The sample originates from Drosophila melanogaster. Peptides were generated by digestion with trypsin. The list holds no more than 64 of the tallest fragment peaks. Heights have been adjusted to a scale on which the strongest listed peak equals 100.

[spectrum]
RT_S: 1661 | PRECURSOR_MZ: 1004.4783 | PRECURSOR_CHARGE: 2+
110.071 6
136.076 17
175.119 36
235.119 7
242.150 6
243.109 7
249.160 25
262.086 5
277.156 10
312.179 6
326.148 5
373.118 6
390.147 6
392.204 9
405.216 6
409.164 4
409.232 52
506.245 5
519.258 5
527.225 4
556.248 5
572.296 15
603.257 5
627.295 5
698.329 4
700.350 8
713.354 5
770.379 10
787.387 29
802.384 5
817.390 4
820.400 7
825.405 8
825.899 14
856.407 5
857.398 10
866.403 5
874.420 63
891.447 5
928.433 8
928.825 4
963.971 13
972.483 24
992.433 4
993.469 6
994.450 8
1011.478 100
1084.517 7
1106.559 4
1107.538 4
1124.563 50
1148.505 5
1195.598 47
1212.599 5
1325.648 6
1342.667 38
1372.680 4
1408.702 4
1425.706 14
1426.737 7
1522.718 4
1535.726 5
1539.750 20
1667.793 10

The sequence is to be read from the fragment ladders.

From precursor m/z 1004.4783 and charge 2+, the neutral mass comes to 2006.942 Da.

Starting from water plus a proton (19.018), the y series reads from the C-terminus:
y1 175.119: +156.101 = R
y2 312.179: +137.060 = H
y3 409.232: +97.053 = P
y4 572.296: +163.064 = Y
y5 700.350: +128.054 = Q
y6 787.387: +87.037 = S
y7 874.420: +87.033 = S
y8 1011.478: +137.058 = H
y9 1124.563: +113.085 = L/I
y10 1195.598: +71.035 = A
y11 1342.667: +147.069 = F
Subtracting the last y ion from MH+: 665.28 = an open gap

Reading from the N-terminal end, the b series starts at a proton (1.007):
b2 277.156: +276.149 = maybe L/I + Y; order not shown
b3 405.216: +128.060 = Q
b4 519.258: +114.042 = N

The complement of y 1342.667 lies 147.03 from b 519.258: M(+15.99)

So far the sequence reads [gap 276.149]QNM[+15.9949]FALHSSQYPHR, with masses in place of the unread parts. Any L could be I.

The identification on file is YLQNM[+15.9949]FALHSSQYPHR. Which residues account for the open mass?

276.149: YL, 276.147 by calculation
The peptide's calculated mass is 2006.942 Da.

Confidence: confident
Identified fragments:
mz,ion
1011.478,y8
874.420,y7
409.232,y3
1124.563,y9
1195.598,y10
1342.667,y11
175.119,y1
787.387,y6
249.160,a2
972.483,parent-64^2
1539.750,y13-64
136.076,immonium Y
572.296,y4
1425.706,y12-64
770.379,y13-64^2
857.398,y7-17
277.156,b2
392.204,y3-17
994.450,y8-17
700.350,y5
243.109,int. QN
820.400,b7-64
235.119,int. PH
1325.648,y11-17
993.469,y8-18
312.179,y2
110.071,immonium H
405.216,b3
242.150,int. LQ
390.147,int. QNM[+15.9949]
856.407,y7-18
866.403,y14^2
262.086,int. NM[+15.9949]
519.258,b4
506.245,y8^2
802.384,y13^2
1535.726,b13-64
1107.538,y9-17
1106.559,y9-18